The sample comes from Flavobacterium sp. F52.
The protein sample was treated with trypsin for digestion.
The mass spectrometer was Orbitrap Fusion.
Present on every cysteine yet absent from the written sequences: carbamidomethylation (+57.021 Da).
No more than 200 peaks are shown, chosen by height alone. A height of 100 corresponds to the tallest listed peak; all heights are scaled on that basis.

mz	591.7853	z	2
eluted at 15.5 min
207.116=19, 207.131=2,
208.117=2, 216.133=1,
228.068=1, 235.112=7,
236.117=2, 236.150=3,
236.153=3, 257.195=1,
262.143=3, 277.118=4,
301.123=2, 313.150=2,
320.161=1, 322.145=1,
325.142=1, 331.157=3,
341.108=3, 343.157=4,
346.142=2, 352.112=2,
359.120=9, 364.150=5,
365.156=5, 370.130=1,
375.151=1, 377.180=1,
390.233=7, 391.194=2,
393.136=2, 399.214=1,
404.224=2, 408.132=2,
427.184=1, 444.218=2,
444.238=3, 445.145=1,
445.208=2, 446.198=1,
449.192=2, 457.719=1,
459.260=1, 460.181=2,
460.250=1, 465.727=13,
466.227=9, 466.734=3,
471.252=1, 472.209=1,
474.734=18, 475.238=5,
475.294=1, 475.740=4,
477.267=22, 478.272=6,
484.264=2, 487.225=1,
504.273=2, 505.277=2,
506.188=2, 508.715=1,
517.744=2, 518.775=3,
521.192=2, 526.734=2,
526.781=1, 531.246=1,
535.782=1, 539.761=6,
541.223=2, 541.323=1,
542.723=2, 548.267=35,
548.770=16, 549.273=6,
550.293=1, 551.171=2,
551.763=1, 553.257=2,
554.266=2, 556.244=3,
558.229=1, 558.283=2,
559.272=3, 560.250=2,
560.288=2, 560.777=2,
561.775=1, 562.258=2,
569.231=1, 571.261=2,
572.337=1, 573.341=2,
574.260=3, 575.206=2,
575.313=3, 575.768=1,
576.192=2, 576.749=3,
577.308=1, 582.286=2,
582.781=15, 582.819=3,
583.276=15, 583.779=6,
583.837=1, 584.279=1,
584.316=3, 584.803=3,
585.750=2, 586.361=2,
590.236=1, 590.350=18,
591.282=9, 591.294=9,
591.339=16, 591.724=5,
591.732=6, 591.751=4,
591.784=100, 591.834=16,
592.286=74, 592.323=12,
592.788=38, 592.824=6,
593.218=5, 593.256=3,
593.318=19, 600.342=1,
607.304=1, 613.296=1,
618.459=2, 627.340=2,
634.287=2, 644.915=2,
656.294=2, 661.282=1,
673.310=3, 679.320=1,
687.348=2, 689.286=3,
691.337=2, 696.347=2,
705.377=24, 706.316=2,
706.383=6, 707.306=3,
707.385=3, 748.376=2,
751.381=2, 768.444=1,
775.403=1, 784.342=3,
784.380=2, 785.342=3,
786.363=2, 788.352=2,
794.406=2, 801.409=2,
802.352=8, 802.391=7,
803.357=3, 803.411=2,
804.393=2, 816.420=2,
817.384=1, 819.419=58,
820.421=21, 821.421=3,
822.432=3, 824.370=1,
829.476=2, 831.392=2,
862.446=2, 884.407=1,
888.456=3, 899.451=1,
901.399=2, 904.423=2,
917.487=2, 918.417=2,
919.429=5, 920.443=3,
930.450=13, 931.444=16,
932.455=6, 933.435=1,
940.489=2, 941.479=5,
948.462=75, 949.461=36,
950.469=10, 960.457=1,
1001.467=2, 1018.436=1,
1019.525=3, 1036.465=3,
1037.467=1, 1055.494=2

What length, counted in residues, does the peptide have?
10 residues.

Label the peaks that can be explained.
591.784 prec++ | 948.462 y8 | 592.286 prec++ 13C | 819.419 y7 | 592.788 prec++ 13C2 | 949.461 y8 13C | 548.267 y9++ | 705.377 y6 | 477.267 y4 | 820.421 y7 13C | 207.116 a2 | 474.734 y8++ | 548.770 y9++ 13C | 931.444 y8-NH3 | 582.781 prec-H2O++ | 930.450 y8-H2O | 465.727 y8-H2O++ | 950.469 y8 13C2 | 466.227 y8-H2O++ 13C | 359.120 int. END | 390.233 y3 | 235.112 b2 | 802.391 y7-NH3 | 706.383 y6 13C | 539.761 y9-NH3++ | 478.272 y4 13C | 549.273 y9++ 13C2 | 932.455 y8-NH3 13C | 364.150 b3 | 475.238 y8++ 13C | 475.740 y8++ 13C2 | 277.118 int. FE | 1036.465 b9 | 707.385 y6 13C2 | 821.421 y7 13C2 | 689.286 b6-NH3 | 341.108 int. END-H2O | 262.143 y2 | 801.409 y7-H2O | 460.181 b4-H2O | 506.188 int. FEND | 576.192 b5-NH3 | 575.206 b5-H2O | 208.117 a2 13C | 706.316 b6 | 346.142 b3-H2O | 236.117 b2 13C | 1018.436 b9-H2O | 1037.467 b9 13C | 572.337 y5-H2O | 459.260 y4-H2O | 216.133 int. SK

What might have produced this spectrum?
SFENDLSKDK
Estimated confidence: 99%

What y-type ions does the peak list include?
y2, y3, y4, y6, y7, y8 and y9.

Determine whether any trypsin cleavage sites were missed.
The missed-cleavage count is 1, with no cut after K8.